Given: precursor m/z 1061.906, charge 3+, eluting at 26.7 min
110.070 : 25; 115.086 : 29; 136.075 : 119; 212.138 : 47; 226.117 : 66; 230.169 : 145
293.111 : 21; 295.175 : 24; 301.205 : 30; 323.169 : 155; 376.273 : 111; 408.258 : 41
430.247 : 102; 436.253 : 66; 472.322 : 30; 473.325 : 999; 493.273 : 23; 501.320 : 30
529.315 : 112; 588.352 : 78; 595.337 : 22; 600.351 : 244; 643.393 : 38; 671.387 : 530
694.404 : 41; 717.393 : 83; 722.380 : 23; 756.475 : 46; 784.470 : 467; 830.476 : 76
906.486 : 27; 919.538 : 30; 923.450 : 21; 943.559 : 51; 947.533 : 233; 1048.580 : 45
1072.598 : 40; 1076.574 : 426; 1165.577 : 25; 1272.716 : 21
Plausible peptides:
1. (tmt)-AEVAAIYEPPQIGTQNSLELLEDPK(tmt): 0.99
Calculated monoisotopic mass: 3182.7117 Da | Share of listed intensity explained: 93% | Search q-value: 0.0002 | Stretches of unproven order: P9-N16, S17-L18
Fragment matches: y2 = 473.325 | b5 = 671.387 | b6 = 784.470 | b8 = 1076.574 | b4 = 600.351 | b7 = 947.533 | internal-PPQ = 323.169 | intact tag = 230.169 | immonium Y = 136.075 | b3 = 529.315 | y1 = 376.273 | b2 = 430.247 | y4 = 717.393 | y3 = 588.352 | y5 = 830.476 | internal-PQ = 226.117 | internal-PPQI = 436.253 | y6 = 943.559 | a6 = 756.475 | a8 = 1048.580 | y7 = 1072.598 | a5 = 643.393 | a3 = 501.320 | a7 = 919.538 | b1 = 301.205 | internal-PPQIG = 493.273 | internal-YE = 293.111 | y9 = 1272.716

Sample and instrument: Proteolysis: trypsin. The spectra were recorded with HCD fragmentation.